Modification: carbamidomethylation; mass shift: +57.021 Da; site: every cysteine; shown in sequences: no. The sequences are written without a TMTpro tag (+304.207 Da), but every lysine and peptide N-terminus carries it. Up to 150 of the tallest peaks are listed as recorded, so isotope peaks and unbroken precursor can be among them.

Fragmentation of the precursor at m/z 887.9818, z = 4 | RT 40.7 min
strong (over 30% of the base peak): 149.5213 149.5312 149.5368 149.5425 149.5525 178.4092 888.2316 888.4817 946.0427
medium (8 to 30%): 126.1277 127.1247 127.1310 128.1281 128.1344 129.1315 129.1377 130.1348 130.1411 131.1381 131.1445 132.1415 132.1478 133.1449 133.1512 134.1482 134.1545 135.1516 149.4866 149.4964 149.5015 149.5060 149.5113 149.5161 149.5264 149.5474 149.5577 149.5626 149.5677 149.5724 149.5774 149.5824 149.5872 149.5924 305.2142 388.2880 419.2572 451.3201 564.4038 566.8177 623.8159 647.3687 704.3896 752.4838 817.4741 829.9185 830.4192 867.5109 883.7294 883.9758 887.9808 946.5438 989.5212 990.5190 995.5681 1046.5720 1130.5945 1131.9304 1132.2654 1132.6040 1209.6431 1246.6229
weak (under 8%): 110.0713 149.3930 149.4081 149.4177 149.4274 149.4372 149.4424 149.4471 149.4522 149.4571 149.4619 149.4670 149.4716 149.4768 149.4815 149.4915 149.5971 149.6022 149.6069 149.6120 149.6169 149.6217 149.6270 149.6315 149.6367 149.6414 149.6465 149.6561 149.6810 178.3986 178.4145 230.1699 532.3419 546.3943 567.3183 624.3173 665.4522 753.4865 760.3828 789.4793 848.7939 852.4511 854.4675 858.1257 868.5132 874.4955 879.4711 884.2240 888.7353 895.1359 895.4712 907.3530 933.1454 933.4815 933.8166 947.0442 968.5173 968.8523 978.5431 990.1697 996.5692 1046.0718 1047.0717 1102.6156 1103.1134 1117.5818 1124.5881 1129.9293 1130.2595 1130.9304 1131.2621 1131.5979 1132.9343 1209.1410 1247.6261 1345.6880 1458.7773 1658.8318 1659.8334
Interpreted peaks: 451.3201 is y1; 564.4038 is y2; 665.4522 is y3; 752.4838 is y4; 867.5109 is y5; 995.5681 is y6; 566.8177 is y7^2; 1658.8318 is y12; 829.9185 is y12^2; 1046.0718 is y13^2; 1102.6156 is y14^2; 419.2572 is b1; 532.3419 is b2; 647.3687 is b3; 704.3896 is b4; 817.4741 is b5; 874.4955 is b6; 989.5212 is b7; 1117.5818 is b8; 1246.6229 is b9; 1345.6880 is b10; 1458.7773 is b11; 946.0427 is b12^2; 1209.1410 is b17^2; 933.1454 is b20^3; 546.3943 is y2-18; 978.5431 is y6-17; 789.4793 is a5; 883.7294 is prec-17^4; 887.9808 is prec^4; 110.0713 is imm H; 305.2142 is whole tag; 126.1277 is tag reporter; 127.1247 is tag reporter; 127.1310 is tag reporter; 128.1281 is tag reporter; 128.1344 is tag reporter; 129.1315 is tag reporter; 129.1377 is tag reporter; 130.1348 is tag reporter; 130.1411 is tag reporter; 131.1381 is tag reporter; 131.1445 is tag reporter; 132.1415 is tag reporter; 132.1478 is tag reporter; 133.1449 is tag reporter; 133.1512 is tag reporter; 134.1482 is tag reporter; 134.1545 is tag reporter; 135.1516 is tag reporter; 567.3183 is y7^2 M+1; 753.4865 is y4 M+1; 830.4192 is y12^2 M+1; 868.5132 is y5 M+1; 883.9758 is prec-17^4 M+1; 884.2240 is prec-17^4 M+2; 933.4815 is b20^3 M+1; 933.8166 is b20^3 M+2; 946.5438 is b12^2 M+1; 947.0442 is b12^2 M+2; 990.5190 is b7 M+1; 996.5692 is y6 M+1; 1046.5720 is y13^2 M+1; 1047.0717 is y13^2 M+2; 1103.1134 is y14^2 M+1; 1209.6431 is b17^2 M+1; 1247.6261 is b9 M+1; 1659.8334 is y12 M+1
First choice: NIDGIGDQEVIKPENGEHQDSTLK, 99%
Modified residues: only the fixed ones; Chemical formula: C134[13C]21H253N35[15N]6O52; Calculated mass: 3547.8940 Da; Precursor error: +1.2 ppm; Matched intensity: 41%; Bond coverage: 19 of 23; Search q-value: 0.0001; Protein: Putative E3 ubiquitin-protein ligase UBR7 (UBR7, Q8N806); Location: 214-237; Measured neutral mass: 3547.898 Da; Stretches of unproven order: P13-E17

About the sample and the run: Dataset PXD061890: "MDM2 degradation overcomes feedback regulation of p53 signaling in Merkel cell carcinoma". The sample was taken from Homo sapiens. The protein sample was treated with trypsin for digestion. Fragment spectra were generated by HCD and measured on Orbitrap Fusion Lumos.